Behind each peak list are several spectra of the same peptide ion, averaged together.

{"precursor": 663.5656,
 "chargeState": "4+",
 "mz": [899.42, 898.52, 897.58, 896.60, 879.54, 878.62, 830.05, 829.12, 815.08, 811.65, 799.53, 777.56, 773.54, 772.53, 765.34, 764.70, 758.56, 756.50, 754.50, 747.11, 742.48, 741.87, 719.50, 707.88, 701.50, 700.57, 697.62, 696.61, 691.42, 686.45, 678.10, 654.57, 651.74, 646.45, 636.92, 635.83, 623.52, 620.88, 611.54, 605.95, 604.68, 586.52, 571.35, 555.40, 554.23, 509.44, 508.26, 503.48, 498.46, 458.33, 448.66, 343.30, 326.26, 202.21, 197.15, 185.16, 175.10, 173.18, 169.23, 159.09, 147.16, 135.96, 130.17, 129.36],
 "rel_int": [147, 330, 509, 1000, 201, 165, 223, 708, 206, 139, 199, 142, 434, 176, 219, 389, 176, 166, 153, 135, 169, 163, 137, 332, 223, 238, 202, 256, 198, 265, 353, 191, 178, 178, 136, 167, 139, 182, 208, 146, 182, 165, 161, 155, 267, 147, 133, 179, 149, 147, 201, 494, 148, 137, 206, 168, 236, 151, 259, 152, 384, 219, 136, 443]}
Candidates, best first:
1. SSTTEDHPMHYQNQVPVEIDPVK | 99%
Mods: none
Chemical formula: C114H175N31O40S
Monoisotopic mass: 2650.2333 Da
Matched peaks: 147.16: y1, 175.10: b2, 326.26: y3-NH3, 343.30: y3, 458.33: y4, 498.46: y9++, 571.35: y5, 678.10: y17+++, 700.57: y6, 707.88: b12++, 799.53: y7, 829.12: b14++, 878.62: b15++ or y8-H2O, 879.54: y8-NH3, 896.60: y8, 897.58: y8 isotope

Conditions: Taxonomy: Zea mays. The fragmentation method was HCD. Low-resolution MS/MS; allow 0.5 m/z on fragment masses.